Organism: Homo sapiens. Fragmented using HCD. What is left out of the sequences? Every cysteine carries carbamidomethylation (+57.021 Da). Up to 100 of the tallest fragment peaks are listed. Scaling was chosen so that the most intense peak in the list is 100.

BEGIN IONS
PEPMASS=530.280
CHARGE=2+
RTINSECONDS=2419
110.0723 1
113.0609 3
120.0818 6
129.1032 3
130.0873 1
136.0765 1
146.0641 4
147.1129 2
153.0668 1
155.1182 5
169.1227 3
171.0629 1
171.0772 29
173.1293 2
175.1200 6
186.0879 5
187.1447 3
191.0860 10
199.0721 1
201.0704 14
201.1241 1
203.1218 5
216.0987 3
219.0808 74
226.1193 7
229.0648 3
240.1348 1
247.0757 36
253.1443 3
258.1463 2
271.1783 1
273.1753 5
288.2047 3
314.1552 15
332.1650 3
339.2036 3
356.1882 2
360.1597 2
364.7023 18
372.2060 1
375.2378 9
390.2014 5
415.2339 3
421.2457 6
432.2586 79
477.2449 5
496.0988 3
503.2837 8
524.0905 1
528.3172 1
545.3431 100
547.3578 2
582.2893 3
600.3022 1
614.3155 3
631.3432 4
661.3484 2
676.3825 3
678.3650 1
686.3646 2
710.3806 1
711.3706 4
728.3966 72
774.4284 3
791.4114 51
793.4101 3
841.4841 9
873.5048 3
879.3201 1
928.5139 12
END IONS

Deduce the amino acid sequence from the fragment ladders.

The neutral mass is 1058.545 Da for the 2+ precursor at m/z 530.280.

y series, reading in from the C-terminus, initial value water plus a proton (19.018):
y1 147.1129: +128.0951 = K
y3 390.2014: +243.0885 = a gap that could be D + Q, or E + N, or G + W
y4 503.2837: +113.0823 = L/I
y5 631.3432: +128.0595 = Q
y6 728.3966: +97.0534 = P
y7 841.4841: +113.0875 = L/I
y8 928.5139: +87.0298 = S
Difference between MH+ and the last y ion: 131.04 = M

Reading from the N-terminal end, the b series starts at a proton (1.007):
b2 219.0808: +218.0735 = a gap that could be A + M(+15.99), or M + S
b3 332.1650: +113.0842 = L/I

Together the steps give MSLPQL[243.0885 Da]K, with each open stretch written as its mass. Any L could be I.

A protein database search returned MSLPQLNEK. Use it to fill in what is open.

The gap of 243.0885 is NE, calculated 243.086.
Total: 1058.543 Da calculated, 1058.545 Da from the precursor.

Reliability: very high, 99%
Peak assignments:
| m/z | ion |
|---|---|
| 147.1129 | y1+ |
| 390.2014 | y3+ |
| 503.2837 | y4+ |
| 631.3432 | y5+ |
| 728.3966 | y6+ |
| 364.7023 | y6++ |
| 841.4841 | y7+ |
| 421.2457 | y7++ |
| 928.5139 | y8+ |
| 219.0808 | b2+ |
| 332.1650 | b3+ |
| 129.1032 | y1-H2O+ |
| 130.0873 | y1-NH3+ |
| 258.1463 | y2-H2O+ |
| 614.3155 | y5-NH3+ |
| 710.3806 | y6-H2O+ |
| 711.3706 | y6-NH3+ |
| 356.1882 | y6-NH3++ |
| 201.0704 | b2-H2O+ |
| 314.1552 | b3-H2O+ |
| 191.0860 | a2+ |
| 339.2036 | internal-LPQ |
| 582.2893 | internal-PQLNE |